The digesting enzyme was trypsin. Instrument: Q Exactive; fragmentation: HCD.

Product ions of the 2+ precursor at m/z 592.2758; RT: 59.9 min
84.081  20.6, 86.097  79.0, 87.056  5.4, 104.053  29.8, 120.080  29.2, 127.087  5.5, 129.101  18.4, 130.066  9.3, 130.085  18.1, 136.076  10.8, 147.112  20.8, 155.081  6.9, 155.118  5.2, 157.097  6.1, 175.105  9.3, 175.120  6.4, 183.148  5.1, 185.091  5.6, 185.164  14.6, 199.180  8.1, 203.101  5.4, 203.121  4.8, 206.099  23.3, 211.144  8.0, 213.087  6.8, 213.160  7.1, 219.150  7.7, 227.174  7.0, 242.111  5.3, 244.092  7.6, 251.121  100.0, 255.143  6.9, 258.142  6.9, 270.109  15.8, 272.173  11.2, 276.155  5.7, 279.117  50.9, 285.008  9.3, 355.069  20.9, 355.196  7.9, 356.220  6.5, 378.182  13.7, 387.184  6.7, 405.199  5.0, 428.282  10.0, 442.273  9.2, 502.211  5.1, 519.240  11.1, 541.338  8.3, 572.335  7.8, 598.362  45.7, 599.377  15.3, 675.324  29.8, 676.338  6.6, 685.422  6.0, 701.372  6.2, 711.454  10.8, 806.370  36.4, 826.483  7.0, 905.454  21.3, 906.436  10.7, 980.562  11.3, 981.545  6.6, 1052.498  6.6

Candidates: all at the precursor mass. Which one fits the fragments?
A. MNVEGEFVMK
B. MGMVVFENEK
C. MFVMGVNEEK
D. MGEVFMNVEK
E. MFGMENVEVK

C, which is MFVMGVNEEK. The counts of b and y ions that match are 2 for A, 4 for B, 10 for C, 3 for D and 4 for E.

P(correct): 99%
Fragment assignments: 147.11 [y1]; 276.16 [y2]; 405.20 [y3]; 519.24 [y4]; 675.32 [y6]; 806.37 [y7]; 905.45 [y8]; 1052.50 [y9]; 279.12 [b2]; 378.18 [b3]; 129.10 [y1-H2O]; 130.09 [y1-NH3]; 258.14 [y2-H2O]; 387.18 [y3-H2O]; 502.21 [y4-NH3]; 251.12 [a2]; 157.10 [int(GV)]; 244.09 [int(NE)]; 84.08 [immonium K-NH3]; 87.06 [immonium N]; 104.05 [immonium M]; 120.08 [immonium F]